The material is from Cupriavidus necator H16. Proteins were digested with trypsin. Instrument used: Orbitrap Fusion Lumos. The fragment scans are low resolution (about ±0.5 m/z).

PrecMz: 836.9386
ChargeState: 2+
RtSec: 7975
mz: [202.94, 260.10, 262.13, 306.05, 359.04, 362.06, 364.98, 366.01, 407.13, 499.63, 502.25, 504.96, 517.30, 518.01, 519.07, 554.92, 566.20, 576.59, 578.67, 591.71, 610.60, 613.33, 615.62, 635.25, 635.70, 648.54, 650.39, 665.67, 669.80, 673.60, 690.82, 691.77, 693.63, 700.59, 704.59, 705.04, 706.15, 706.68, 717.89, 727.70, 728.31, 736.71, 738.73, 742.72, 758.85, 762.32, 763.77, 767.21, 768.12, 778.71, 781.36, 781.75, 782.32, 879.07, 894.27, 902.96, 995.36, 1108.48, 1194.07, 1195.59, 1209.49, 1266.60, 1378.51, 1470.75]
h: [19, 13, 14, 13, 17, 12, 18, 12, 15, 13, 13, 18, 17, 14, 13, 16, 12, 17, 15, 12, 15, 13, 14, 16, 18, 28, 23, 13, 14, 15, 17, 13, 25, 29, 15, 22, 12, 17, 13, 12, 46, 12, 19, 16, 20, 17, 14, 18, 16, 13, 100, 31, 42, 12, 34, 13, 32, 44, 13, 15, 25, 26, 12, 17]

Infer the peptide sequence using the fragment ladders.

The precursor ion (m/z 836.9386, charge 2+) has a neutral mass of 1671.863 Da.

With water plus a proton (19.018) as the starting point, the y ladder from the C-terminus reads:
y(n) 613.33: +594.31 = a gap of unknown composition
y(n) 781.36: +168.03 = a gap consistent with A + P
y(n) 894.27: +112.91 = L/I
y(n) 995.36: +101.09 = T
y(n) 1108.48: +113.12 = L/I
y(n) 1209.49: +101.01 = T
y(n) 1266.60: +57.11 = G
y(n) 1470.75: +204.15 = a gap consistent with C + T, or F + G, or G + M(+15.99)
Step from the final y ion to the whole peptide (MH+): 202.12 = a gap consistent with A + M, or C + V, or D + S, or T + T

b series read N-terminus first; origin at a proton (1.007):
b2 202.94: +201.93 = a gap consistent with A + M, or C + V, or D + S, or T + T
b3 260.10: +57.16 = G
b4 407.13: +147.03 = F

Together the steps give [201.93 Da]GFGTLTL[168.03 Da][594.31 Da], with each open stretch written as its mass. Mass does not tell L from I, so L stands for either.

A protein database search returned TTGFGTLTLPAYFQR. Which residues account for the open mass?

- TT: calculated 202.095, observed 201.93
- PA: calculated 168.090, observed 168.03
- YFQR: calculated 594.291, observed 594.31
The peptide's calculated mass is 1671.862 Da.

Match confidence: secure
Peak annotations:
613.33	y4
781.36	y6
894.27	y7
995.36	y8
1108.48	y9
554.92	y9^2+
1209.49	y10
1266.60	y11
1470.75	y13
202.94	b2
260.10	b3
407.13	b4